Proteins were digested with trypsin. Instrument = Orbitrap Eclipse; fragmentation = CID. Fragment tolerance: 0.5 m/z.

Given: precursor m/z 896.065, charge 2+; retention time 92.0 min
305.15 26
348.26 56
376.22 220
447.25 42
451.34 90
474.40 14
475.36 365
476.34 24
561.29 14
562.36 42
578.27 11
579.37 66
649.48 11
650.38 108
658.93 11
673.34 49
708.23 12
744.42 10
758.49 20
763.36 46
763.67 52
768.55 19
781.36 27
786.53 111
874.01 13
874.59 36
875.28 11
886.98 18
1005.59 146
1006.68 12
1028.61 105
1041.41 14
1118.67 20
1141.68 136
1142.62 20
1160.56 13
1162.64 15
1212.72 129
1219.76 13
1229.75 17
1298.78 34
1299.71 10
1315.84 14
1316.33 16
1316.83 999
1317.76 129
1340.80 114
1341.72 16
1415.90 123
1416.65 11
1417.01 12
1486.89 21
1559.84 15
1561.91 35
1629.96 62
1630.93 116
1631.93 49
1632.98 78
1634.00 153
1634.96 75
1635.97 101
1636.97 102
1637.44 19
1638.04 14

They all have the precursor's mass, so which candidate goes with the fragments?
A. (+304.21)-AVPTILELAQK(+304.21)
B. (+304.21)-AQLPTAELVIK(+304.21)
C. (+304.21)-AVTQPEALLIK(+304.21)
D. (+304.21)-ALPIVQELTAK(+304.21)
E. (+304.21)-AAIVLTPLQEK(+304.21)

Candidate A: (+304.21)-AVPTILELAQK(+304.21).

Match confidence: 0.99
Fragment ions:
a1+ 348.26
b1+ 376.22
y1+ 451.34
b2+ 475.36
b2+ M+1 476.34
y2-NH3+ 562.36
y2+ 579.37
y3+ 650.38
b4+ 673.34
a5+ 758.49
y4+ 763.67
b5+ 786.53
y5-H2O+ 874.59
y6+ 1005.59
y6+ M+1 1006.68
b7+ 1028.61
y7+ 1118.67
b8+ 1141.68
b8+ M+1 1142.62
b9+ 1212.72
y9-H2O+ 1298.78
y9+ 1316.83
y9+ M+1 1317.76
b10+ 1340.80
b10+ M+1 1341.72
y10+ 1415.90